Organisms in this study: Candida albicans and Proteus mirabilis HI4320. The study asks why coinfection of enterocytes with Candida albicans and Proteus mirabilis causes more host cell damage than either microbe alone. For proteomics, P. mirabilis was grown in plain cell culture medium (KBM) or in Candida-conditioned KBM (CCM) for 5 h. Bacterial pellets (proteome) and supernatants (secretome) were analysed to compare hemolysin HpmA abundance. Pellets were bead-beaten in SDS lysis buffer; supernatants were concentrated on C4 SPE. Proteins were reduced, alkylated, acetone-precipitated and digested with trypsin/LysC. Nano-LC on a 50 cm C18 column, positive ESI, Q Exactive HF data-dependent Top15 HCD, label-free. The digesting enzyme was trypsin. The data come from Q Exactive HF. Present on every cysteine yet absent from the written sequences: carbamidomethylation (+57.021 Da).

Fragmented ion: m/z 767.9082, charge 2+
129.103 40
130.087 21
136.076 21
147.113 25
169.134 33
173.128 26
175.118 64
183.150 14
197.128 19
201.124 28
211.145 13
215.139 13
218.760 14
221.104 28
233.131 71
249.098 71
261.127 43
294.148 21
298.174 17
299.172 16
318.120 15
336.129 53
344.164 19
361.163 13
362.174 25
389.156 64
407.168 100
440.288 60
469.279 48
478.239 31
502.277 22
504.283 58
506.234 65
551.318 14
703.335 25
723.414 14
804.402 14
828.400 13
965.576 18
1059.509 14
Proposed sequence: [Gln->pyro-Glu]-QHSAVVQAVQPLM[Oxidation]K (prob. 0.99)
Modifications: cyclisation to pyroglutamate on the N-terminus and oxidation on M13
Monoisotopic mass: 1533.7973 Da
Explained intensity: 66%
Backbone bonds with an ion: 8 of 13
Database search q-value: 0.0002
Protein match: Ketol-acid reductoisomerase (NADP(+)) (ilvC, B4F1U6)
Protein positions: 110-123
Organism: Proteus mirabilis
Peak identities:
y1-H2O	129.103
y1-NH3	130.087
y1	147.113
PL-CO internal	183.150
PL internal	211.145
a2	221.104
LM[Oxidation]-CO internal	233.131
b2	249.098
LM[Oxidation] internal	261.127
y2	294.148
VQA internal	299.172
b3-H2O	318.120
b3	336.129
b4-H2O	389.156
b4	407.168
y4-CH4SO	440.288
a5	478.239
y4	504.283
b5	506.234
b8	804.402
y9-CH4SO	965.576